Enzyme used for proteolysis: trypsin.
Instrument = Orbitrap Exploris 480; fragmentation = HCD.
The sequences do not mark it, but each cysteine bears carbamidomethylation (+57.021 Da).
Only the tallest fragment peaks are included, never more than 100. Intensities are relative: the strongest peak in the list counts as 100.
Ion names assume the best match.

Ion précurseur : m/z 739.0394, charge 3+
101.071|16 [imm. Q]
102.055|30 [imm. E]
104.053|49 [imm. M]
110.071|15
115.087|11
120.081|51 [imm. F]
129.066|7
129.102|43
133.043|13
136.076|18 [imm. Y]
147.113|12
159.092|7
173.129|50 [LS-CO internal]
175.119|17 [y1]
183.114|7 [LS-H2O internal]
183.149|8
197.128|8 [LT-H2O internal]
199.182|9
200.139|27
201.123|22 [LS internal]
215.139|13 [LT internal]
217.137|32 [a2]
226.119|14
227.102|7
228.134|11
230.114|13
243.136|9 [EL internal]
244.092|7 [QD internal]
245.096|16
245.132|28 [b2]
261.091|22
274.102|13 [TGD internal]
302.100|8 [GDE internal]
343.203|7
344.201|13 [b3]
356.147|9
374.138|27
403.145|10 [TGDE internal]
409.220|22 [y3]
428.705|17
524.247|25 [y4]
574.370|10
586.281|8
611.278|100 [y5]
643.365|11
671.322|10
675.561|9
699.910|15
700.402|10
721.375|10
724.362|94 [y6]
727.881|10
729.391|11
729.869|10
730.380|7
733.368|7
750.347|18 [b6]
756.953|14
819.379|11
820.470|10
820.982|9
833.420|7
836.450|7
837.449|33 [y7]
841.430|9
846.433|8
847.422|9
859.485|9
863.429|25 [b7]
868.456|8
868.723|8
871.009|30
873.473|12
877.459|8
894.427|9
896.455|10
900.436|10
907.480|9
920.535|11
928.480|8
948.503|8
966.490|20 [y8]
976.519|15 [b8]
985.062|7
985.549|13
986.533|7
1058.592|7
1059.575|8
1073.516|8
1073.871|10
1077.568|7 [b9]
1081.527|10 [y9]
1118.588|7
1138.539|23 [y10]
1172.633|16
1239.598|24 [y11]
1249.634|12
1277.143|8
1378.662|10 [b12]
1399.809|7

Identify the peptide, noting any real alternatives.
#1 MLVYQDLLTGDELLSDSFR: very high, 99%

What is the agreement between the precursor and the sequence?
Theoretical m/z = 739.0366, thus error = +3.8 ppm.